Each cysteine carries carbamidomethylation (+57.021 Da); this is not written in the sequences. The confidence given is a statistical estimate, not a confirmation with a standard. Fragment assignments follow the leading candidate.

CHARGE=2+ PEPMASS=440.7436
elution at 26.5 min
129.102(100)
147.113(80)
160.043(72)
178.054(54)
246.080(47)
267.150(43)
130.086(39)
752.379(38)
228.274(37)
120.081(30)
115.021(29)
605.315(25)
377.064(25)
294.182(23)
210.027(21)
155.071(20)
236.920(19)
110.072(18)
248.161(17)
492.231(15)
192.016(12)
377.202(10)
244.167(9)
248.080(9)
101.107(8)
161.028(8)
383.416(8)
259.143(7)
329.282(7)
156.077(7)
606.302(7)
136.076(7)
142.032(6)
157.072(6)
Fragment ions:
129.102	y1-H2O
147.113	y1
130.086	y1-NH3
752.379	y6
120.081	imm F
605.315	y5
248.161	y2
492.231	y4
377.202	y3
101.107	a1
259.143	b2-NH3
Potential peptides:
#1 KFLDETK [99%]
Calculated monoisotopic mass: 879.4702 Da
Mass error: +2.8 ppm
Share of listed intensity explained: 43%
Backbone bonds with an ion: 6 of 6

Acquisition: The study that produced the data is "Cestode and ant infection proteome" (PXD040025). Sample origin: Temnothorax nylanderi. Digested with trypsin. Mass spectrometer Q Exactive HF, fragmentation HCD.